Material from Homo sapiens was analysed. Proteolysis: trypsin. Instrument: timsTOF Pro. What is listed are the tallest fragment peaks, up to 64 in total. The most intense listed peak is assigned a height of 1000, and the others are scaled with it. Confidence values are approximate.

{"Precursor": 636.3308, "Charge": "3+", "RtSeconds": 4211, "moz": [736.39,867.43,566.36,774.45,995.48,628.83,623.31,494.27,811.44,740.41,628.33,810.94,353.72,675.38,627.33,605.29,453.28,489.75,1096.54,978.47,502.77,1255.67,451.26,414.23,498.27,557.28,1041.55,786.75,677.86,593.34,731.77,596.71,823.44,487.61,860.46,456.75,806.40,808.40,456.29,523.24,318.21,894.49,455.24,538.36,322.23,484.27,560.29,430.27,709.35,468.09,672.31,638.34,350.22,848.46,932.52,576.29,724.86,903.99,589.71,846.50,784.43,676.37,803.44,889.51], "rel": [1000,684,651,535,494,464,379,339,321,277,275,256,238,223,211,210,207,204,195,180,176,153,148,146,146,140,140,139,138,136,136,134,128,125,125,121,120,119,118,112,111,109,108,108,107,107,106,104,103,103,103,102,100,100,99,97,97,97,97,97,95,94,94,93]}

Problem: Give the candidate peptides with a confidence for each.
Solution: {"AGKPVIC[Propionamide]ATQMLESM[Oxidation]IK": 0.99}

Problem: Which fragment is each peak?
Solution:
| m/z | ion |
|---|---|
| 494.27 | y4 |
| 623.31 | y5 |
| 736.39 | y6 |
| 867.43 | y7 |
| 995.48 | y8 |
| 1096.54 | y9 |
| 453.28 | b5 |
| 566.36 | b6 |
| 740.41 | b7 |
| 811.44 | b8 |
| 456.75 | b9^2 |
| 605.29 | y5-H2O |
| 978.47 | y8-NH3 |
| 489.75 | y8-NH3^2 |
| 894.49 | b9-H2O |